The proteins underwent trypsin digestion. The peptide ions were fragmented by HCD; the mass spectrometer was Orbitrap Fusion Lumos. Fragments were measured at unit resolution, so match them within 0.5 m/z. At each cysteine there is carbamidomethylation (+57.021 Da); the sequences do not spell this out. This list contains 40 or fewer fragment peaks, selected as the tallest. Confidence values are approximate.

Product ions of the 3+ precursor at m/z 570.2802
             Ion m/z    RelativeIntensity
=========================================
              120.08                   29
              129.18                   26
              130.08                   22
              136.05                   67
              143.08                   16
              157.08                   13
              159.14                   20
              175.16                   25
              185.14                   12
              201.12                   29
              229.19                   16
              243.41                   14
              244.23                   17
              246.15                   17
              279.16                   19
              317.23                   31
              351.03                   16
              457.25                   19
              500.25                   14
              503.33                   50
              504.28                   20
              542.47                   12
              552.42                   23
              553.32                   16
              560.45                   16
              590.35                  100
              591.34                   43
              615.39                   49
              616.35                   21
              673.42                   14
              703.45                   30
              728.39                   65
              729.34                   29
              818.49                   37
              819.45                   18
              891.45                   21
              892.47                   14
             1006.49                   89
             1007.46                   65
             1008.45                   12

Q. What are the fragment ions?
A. y1 +R 175.16 | y2 +A 246.15 | y3 +A 317.23 | y4 +W 503.33 | y5 +S 590.35 | y6 +I 703.45 | y7 +D 818.49 | b2 +DL 229.19 | b4 +RD 500.25 | b5 +D 615.39 | b6 +I 728.39 | b7 +Y 891.45 | b8 +D 1006.49 | b9^2+ +I 560.45 | y1-H2O 157.08 | a2 201.12 | immonium Y 136.05 | immonium W 159.14 | y4 iso1 504.28 | y5 iso1 591.34 | b5 iso1 616.35 | b6 iso1 729.34 | y7 iso1 819.45 | b7 iso1 892.47 | b8 iso1 1007.46

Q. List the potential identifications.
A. DLRDDIYDISWAAR
ID confidence: 99%

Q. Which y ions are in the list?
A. y1, y2, y3, y4, y5, y6 and y7.

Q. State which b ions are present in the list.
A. b2, b4, b5, b6, b7, b8 and b9.

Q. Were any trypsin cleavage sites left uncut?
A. 1, after R3.